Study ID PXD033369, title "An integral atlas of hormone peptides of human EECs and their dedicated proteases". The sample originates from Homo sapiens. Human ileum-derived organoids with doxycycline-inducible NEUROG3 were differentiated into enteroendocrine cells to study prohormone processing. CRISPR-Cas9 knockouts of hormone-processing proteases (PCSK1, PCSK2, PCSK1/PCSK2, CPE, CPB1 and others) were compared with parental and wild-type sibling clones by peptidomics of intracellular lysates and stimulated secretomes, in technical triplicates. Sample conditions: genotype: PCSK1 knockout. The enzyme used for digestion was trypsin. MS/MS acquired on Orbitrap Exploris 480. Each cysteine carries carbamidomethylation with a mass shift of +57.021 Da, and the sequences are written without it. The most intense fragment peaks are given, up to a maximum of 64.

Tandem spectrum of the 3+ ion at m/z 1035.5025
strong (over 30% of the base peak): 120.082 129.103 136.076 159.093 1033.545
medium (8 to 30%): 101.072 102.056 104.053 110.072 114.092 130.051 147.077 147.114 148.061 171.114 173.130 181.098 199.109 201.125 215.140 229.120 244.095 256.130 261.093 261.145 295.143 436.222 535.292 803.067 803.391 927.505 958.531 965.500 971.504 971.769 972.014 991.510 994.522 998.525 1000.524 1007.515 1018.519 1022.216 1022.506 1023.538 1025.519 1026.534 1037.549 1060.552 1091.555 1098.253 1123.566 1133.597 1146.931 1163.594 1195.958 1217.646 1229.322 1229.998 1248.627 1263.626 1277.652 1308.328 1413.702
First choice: [Acetyl]-AM[Oxidation]VSEFLKQAWFIENEEQEYVQTVK - possible, 40%
Neutral mass: 3103.486 Da
Labelled peaks: 101.072 = imm Q | 102.056 = imm E | 104.053 = imm M | 120.082 = imm F | 129.103 = y1-H2O | 136.076 = imm Y | 147.114 = y1 | 159.093 = imm W | 261.093 = b2 | 994.522 = y8 | 1123.566 = y9 | 1163.594 = b10 | 1413.702 = y23-H2O++